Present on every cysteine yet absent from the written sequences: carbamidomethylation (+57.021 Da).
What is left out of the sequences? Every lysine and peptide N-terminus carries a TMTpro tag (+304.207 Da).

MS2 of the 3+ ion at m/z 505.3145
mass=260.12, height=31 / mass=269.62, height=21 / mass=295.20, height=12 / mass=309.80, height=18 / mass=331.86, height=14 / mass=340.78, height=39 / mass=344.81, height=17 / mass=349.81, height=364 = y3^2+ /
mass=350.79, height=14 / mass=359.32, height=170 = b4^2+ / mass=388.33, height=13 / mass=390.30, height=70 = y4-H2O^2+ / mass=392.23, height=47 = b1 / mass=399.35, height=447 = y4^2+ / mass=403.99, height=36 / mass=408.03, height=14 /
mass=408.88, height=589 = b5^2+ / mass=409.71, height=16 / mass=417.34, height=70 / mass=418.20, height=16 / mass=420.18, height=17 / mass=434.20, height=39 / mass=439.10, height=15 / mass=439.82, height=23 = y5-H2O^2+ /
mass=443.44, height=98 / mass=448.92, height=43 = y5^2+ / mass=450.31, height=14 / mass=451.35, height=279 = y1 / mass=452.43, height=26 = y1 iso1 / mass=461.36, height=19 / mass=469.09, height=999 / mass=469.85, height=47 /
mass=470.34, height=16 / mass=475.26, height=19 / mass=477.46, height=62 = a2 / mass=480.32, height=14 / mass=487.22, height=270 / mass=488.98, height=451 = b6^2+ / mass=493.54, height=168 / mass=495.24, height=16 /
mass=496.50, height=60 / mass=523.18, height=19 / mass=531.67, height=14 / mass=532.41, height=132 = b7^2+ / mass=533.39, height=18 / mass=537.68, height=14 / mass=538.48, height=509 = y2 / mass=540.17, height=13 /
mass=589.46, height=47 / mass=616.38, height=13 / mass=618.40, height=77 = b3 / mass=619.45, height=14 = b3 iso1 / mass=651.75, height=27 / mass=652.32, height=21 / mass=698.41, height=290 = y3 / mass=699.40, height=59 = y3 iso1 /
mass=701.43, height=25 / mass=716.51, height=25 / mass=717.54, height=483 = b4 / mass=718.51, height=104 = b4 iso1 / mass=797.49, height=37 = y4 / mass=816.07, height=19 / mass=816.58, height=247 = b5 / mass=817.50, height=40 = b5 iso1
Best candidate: SLLVVCSK - 0.99
Calculated mass: 1512.9195 Da
Intensity explained: 66%
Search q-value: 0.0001
Taxon: Mus musculus
Precursor neutral mass: 1512.922 Da
Residues whose order the peaks leave open: none

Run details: Species: Mus musculus. The sample: material: retina; mixed conditions: nine mouse strains at 4, 12 and 18 months, both sexes, plus pooled carrier channel. For digestion, trypsin was used. Mass spectrometer Orbitrap Eclipse, fragmentation CID. The fragment scans are low resolution (about ±0.5 m/z).